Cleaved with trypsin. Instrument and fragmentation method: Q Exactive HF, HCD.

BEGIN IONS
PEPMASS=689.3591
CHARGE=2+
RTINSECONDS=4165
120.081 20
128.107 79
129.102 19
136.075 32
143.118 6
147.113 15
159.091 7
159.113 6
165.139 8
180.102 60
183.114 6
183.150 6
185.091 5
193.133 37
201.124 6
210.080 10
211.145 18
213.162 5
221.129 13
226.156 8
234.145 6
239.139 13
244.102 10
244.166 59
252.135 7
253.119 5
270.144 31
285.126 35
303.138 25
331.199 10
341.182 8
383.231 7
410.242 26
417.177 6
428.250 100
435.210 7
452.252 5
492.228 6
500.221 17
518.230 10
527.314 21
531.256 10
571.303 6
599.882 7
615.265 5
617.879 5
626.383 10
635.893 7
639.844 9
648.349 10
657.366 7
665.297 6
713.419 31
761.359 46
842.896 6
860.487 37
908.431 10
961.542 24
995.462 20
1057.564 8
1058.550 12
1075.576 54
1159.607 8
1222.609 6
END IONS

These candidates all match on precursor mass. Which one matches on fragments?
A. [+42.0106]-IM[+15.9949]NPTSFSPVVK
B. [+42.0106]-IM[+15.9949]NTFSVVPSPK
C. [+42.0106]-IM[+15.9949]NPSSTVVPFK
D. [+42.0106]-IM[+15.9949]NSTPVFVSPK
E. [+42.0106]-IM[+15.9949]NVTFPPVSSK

Candidate B. Match counts for b and y ions: 6 for A, 15 for B, 6 for C, 8 for D and 7 for E.

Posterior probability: 85%
What each peak is: 120.08 is F immonium; 128.11 is a1; 129.10 is y1-H2O; 147.11 is y1; 185.09 is internal PS; 226.16 is y2-H2O; 239.14 is b2-CH4SO; 244.17 is y2; 285.13 is b2-H2O; 303.14 is b2; 331.20 is y3; 383.23 is internal SVVP; 410.24 is y4-H2O; 417.18 is b3; 428.25 is y4; 500.22 is b4-H2O; 518.23 is b4; 527.31 is y5; 626.38 is y6; 665.30 is b5; 713.42 is y7; 860.49 is y8; 961.54 is y9; 1057.56 is y10-H2O; 1058.55 is y10-NH3; 1075.58 is y10; 1222.61 is y11